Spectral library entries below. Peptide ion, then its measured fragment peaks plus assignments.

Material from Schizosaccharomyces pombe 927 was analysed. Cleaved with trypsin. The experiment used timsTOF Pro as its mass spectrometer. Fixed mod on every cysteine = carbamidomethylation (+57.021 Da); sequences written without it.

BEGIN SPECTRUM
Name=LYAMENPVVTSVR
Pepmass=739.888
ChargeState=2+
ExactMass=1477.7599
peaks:
240.134   3.5
240.140   3.5
249.160   13.6 "a2"
277.154   19.4 "b2"
321.188   4.4
332.130   6.4 "internal-AME"
339.201   15.6
348.191   19.3 "b3"
361.224   4.3 "y3"
462.268   16.1 "y4"
479.234   4.5 "b4"
489.268   11.1
495.187   5.8 "internal-YAME"
526.266   4.8
527.317   5.3
561.334   13.9 "y5"
565.307   4.3
566.293   3.6 "y10^2+"
600.313   5.3
617.327   10.9
660.403   7.8 "y6"
730.409   15.6
742.308   3.9
757.456   100.0 "y7"
759.474   4.9
779.362   3.6
843.357   11.3
871.500   49.0 "y8"
916.491   11.2
956.435   3.9
982.528   4.0 "y9-18"
1000.542   37.3 "y9"
1012.517   5.3
1124.563   3.8
1131.597   6.7
1132.586   9.2
1142.585   40.7
1202.619   21.1 "y11"
1433.672   3.5
1480.775   35.0
END SPECTRUM
Estimated confidence: 99%

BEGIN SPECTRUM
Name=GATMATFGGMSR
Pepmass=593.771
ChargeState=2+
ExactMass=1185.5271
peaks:
267.139   10.0
276.163   9.1
306.148   5.6 "internal-TFG"
357.158   5.8
386.183   5.8
391.163   7.5
450.216   5.7 "y4"
461.254   6.0
481.187   5.4
490.215   7.0 "y5-17"
499.721   6.4
500.775   6.1
507.236   42.1 "y5"
515.224   5.3 "b6-18"
518.272   14.6
522.292   5.4
529.235   5.9
535.236   9.4
538.223   6.5
548.270   6.9
589.293   6.3
589.314   15.2
648.336   31.4
654.304   69.9 "y6"
654.338   6.3
738.323   9.2 "y7-17"
752.374   44.5
754.394   6.2
755.353   96.4 "y7"
759.389   5.8
761.422   35.6
790.407   8.2
795.449   7.5
808.380   14.5 "y8-18"
826.388   100.0 "y8"
832.449   24.0
862.472   7.2
903.488   29.2
915.433   17.1
957.424   19.9 "y9"
END SPECTRUM
Estimated confidence: 99%

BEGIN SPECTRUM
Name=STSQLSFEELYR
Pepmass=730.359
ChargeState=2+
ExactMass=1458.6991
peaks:
338.182   29.4 "y2"
345.182   8.9
414.082   12.1
476.281   9.8
499.217   8.7
501.239   47.6
559.248   11.5
575.351   32.7
577.253   9.6
580.309   16.0 "y4"
581.314   18.0
599.311   10.1
604.336   14.9
633.223   8.9
671.187   13.0
688.433   9.5
709.346   37.2 "y5"
715.378   13.1
717.412   8.7
722.849   13.9
723.363   11.1
732.392   8.7
789.479   23.1
817.401   8.6
830.485   9.2
844.418   44.3
846.426   9.4
856.413   9.1 "y6"
857.429   12.5
858.432   19.4
875.419   12.1
902.461   20.5
915.476   8.5
918.528   18.9
943.451   100.0 "y7"
957.507   17.3
1030.460   12.5
1056.536   25.3 "y8"
1202.625   13.9
1459.665   35.2
END SPECTRUM
Estimated confidence: 99%